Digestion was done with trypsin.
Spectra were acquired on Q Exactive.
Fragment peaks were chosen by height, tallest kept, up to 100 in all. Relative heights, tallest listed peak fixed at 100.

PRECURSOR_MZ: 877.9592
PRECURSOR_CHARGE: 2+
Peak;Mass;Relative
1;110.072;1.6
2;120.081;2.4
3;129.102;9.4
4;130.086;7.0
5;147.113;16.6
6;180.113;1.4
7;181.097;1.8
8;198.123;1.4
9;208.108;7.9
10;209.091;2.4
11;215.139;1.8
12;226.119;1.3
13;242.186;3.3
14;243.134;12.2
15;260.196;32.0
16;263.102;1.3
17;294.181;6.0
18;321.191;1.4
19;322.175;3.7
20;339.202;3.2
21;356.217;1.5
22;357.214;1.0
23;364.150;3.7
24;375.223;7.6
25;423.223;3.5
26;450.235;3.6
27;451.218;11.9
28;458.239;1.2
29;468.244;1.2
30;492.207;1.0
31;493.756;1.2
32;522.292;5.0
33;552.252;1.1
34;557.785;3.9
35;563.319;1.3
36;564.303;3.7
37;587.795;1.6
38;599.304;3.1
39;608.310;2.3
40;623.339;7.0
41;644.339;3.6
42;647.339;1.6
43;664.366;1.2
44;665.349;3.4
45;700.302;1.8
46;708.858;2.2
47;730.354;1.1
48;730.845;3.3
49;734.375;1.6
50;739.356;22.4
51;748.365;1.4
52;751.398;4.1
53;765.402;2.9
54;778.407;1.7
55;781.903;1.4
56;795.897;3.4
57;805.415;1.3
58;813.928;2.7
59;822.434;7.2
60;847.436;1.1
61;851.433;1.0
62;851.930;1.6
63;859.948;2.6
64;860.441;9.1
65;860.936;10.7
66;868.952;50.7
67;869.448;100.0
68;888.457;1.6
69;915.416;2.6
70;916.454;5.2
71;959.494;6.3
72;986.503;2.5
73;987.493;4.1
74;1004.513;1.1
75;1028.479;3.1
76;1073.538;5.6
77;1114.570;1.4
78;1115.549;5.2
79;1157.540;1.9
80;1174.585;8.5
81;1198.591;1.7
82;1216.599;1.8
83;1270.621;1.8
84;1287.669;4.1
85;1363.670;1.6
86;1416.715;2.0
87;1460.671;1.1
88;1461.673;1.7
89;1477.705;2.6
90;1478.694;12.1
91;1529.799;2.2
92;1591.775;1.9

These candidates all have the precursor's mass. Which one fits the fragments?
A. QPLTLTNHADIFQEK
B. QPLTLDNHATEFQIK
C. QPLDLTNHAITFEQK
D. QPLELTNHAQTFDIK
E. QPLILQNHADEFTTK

Choice D, QPLELTNHAQTFDIK.

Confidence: 99%
What each peak is:
m/z 869.448: precursor-NH3++
m/z 868.952: precursor-H2O++
m/z 260.196: y2
m/z 739.356: b13-H2O++
m/z 147.113: y1
m/z 243.134: LE internal
m/z 1478.694: b13-NH3
m/z 451.218: b4-NH3
m/z 129.102: y1-H2O
m/z 1174.585: y10
m/z 208.108: b2-H2O
m/z 375.223: y3
m/z 822.434: y7
m/z 130.086: y1-NH3
m/z 623.339: y5
m/z 959.494: y8
m/z 1073.538: y9
m/z 1115.549: b10-NH3
m/z 916.454: b8-NH3
m/z 522.292: y4
m/z 987.493: b9-NH3
m/z 751.398: y6
m/z 1287.669: y11
m/z 557.785: b10-H2O++
m/z 364.150: TFD internal
m/z 322.175: b3-NH3
m/z 564.303: b5-NH3
m/z 450.235: b4-H2O
m/z 644.339: y11++
m/z 795.897: b14-H2O++
m/z 665.349: b6-NH3
m/z 242.186: y2-H2O
m/z 339.202: b3
m/z 765.402: y13++
m/z 813.928: y14++
m/z 1477.705: b13-H2O
m/z 986.503: b9-H2O
m/z 209.091: b2-NH3
m/z 120.081: F immonium
m/z 608.310: b11-H2O++
m/z 708.858: y12++
m/z 1529.799: y13
m/z 1416.715: y12
m/z 1591.775: b14-NH3
m/z 1216.599: b11-NH3
m/z 215.139: LT internal
m/z 778.407: b7-H2O
m/z 587.795: y10++
m/z 110.072: H immonium
m/z 734.375: y6-NH3
m/z 1363.670: b12-NH3
m/z 356.217: LEL internal
m/z 1114.570: b10-H2O
m/z 198.123: a2
m/z 748.365: b13++
m/z 321.191: b3-H2O
m/z 563.319: b5-H2O
m/z 226.119: b2
m/z 805.415: y7-NH3
m/z 263.102: FD internal
m/z 493.756: b9-H2O++
m/z 458.239: b8-H2O++
m/z 664.366: b6-H2O
m/z 468.244: b4
m/z 1004.513: b9
m/z 492.207: QTFD internal
m/z 357.214: y3-H2O